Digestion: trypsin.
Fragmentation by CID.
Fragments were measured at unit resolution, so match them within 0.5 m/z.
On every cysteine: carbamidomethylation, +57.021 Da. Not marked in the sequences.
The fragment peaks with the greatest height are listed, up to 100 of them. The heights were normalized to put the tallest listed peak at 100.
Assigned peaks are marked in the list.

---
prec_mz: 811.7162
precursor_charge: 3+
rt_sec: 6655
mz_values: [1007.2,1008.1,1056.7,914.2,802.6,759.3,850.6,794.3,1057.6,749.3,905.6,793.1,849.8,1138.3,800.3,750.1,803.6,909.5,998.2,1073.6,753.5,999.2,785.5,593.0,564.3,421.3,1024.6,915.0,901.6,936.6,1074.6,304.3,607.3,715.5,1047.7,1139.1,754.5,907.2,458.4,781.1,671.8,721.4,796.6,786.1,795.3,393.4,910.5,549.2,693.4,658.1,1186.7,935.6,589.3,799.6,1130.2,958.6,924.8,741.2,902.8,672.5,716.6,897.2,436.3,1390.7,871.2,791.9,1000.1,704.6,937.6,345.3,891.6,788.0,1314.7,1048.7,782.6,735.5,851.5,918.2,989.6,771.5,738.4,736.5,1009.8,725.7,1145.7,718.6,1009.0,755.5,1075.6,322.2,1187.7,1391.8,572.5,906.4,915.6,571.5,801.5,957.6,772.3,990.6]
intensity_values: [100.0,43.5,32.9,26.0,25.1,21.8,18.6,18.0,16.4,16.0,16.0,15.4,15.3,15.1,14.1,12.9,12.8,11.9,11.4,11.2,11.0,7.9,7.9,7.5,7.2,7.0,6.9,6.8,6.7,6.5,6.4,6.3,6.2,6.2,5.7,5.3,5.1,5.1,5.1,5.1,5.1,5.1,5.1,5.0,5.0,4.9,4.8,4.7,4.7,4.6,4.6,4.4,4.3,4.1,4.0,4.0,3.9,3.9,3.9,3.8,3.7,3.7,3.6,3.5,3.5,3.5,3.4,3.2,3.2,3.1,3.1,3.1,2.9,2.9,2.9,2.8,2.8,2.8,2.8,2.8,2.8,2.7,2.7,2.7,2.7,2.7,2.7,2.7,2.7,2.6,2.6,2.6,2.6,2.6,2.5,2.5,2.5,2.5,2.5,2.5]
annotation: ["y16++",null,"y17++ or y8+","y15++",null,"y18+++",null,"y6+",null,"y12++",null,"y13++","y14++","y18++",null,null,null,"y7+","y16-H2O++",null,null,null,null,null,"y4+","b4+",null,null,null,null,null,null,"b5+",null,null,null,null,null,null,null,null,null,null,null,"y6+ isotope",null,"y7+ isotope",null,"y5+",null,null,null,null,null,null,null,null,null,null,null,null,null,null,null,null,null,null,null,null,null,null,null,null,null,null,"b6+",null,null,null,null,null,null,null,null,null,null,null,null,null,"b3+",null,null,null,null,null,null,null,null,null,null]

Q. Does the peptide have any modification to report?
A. Nope.

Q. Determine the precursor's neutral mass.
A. By the relation M = (m/z − 1.00728) × 3, M is 2432.127 Da.

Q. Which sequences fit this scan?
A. ASYVWQNSPTDKFDTEFIER
Estimated probability: 0.99

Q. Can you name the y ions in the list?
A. y4, y5, y6, y7, y12, y13, y14, y15, y16 and y18.

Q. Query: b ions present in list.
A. b3, b4, b5 and b6.